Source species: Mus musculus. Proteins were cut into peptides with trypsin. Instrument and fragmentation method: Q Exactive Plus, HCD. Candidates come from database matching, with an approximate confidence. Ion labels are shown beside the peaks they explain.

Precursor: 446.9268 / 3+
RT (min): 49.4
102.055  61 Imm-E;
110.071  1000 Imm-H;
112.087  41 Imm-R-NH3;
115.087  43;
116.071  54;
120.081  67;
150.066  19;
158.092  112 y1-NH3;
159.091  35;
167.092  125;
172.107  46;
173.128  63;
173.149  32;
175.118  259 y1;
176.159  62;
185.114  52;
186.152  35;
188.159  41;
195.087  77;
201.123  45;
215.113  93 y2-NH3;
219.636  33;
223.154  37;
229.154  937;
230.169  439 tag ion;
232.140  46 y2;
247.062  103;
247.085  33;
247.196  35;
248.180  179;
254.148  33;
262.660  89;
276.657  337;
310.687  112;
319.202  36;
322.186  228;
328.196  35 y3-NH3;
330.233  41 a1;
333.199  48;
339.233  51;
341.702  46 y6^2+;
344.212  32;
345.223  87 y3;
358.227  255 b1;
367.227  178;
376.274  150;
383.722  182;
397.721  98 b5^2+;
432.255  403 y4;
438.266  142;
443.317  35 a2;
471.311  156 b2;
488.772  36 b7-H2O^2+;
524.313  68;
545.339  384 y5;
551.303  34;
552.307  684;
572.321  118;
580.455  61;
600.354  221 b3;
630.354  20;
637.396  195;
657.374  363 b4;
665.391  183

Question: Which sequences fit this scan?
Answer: [TMT6plex]-QLEGHLSLGR
ID confidence: firm, 99%

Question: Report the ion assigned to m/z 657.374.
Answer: It is b4 at m/z 657.374: the first 4 residues (QLEG), charge 1+.